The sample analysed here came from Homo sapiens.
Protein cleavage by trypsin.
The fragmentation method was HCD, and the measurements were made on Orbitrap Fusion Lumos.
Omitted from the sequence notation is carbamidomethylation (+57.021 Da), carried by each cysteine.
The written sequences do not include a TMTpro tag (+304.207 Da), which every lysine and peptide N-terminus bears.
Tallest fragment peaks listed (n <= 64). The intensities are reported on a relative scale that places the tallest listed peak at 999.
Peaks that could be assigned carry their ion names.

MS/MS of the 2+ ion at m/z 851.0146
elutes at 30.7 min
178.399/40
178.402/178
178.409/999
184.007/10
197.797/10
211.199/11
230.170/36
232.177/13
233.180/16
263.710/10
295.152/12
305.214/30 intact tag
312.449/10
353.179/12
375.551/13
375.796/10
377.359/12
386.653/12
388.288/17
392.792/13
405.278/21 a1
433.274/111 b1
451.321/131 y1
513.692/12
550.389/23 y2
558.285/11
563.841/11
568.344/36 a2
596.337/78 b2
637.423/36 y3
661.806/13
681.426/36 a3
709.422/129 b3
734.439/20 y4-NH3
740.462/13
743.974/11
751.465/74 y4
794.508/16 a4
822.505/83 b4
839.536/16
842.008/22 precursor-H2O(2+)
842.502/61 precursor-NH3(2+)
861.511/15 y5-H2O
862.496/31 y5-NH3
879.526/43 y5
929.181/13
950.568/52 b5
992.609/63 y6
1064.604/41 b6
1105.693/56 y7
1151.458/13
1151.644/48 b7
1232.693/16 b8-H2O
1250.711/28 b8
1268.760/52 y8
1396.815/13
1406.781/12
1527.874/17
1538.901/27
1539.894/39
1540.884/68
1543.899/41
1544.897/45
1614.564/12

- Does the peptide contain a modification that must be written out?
  The answer is no.

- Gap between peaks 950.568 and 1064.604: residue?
  The step is 114.036; asparagine (N) has residue mass 114.043 and matches it.

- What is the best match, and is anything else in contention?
  1. QYLLQNSVK, probability 0.99

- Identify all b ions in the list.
  b1, b2, b3, b4, b5, b6, b7 and b8.